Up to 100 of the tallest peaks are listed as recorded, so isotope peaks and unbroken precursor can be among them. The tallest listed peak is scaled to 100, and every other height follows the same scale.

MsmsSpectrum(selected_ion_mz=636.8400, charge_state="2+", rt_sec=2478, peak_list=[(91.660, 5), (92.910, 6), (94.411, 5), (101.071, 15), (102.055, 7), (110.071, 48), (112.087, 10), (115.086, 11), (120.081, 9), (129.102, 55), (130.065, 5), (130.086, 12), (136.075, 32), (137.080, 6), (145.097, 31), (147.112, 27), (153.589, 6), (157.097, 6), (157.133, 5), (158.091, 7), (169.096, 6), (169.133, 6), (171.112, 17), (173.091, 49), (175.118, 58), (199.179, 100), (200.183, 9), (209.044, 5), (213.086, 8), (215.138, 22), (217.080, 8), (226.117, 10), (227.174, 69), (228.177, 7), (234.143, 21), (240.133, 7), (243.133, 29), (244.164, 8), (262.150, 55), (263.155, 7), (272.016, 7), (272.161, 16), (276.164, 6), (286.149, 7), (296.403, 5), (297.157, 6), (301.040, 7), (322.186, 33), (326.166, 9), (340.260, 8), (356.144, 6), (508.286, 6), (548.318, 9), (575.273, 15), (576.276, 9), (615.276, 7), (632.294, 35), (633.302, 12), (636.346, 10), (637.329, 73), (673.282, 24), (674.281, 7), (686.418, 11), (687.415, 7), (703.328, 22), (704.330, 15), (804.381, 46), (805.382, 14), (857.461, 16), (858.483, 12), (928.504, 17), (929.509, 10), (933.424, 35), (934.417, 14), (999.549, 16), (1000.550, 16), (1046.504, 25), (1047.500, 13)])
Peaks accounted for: 102.06 is immonium E | 112.09 is immonium R-NH3 | 145.10 is int. TA-CO | 158.09 is y1-NH3 | 173.09 is int. TA | 175.12 is y1 | 199.18 is a2 | 200.18 is a2 isotope | 215.14 is int. IE-CO | 217.08 is int. TN[+0.9840] | 226.12 is int. AGP | 227.17 is b2 | 228.18 is b2 isotope | 243.13 is int. IE | 262.15 is y2 | 263.16 is y2 isotope | 340.26 is b3 | 575.27 is y5 | 576.28 is y5 isotope | 615.28 is y6-NH3 | 632.29 is y6 | 633.30 is y6 isotope | 703.33 is y7 | 704.33 is y7 isotope | 804.38 is y8 | 805.38 is y8 isotope | 933.42 is y9 | 1046.50 is y10 | 1047.50 is y10 isotope
Best match: LLIETAGPTN[+0.9840]SR
Confidence in the match: near certain
Could also be: none in contention
Mods: deamidation on N10
Formula: C54H93N15O20
Calculated mass: 1271.6721 Da
Share of listed intensity explained: 52%
Bonds covered: 8 of 11
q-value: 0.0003
Organism: Nitrospira moscoviensis
Residues whose order the peaks leave open: P8-N10

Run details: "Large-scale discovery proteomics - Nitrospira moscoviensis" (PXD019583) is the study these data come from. Sample organism: Nitrospira moscoviensis. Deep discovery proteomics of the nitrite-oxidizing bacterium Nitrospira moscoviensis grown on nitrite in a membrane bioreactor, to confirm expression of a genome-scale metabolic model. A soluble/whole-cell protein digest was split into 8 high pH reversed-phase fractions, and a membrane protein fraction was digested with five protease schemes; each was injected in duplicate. Conditions of this sample: run type: fraction series; strain: M-1; genome: NZ_CP011801.1; material: cells; medium: NOB mineral salts medium with nitrite; setting: membrane bioreactor, steady state; extract: soluble protein fraction, high pH reversed-phase fractionated; fraction: high pH fraction 3. Proteins were subjected to digestion with trypsin. The mass spectrometer was Q Exactive.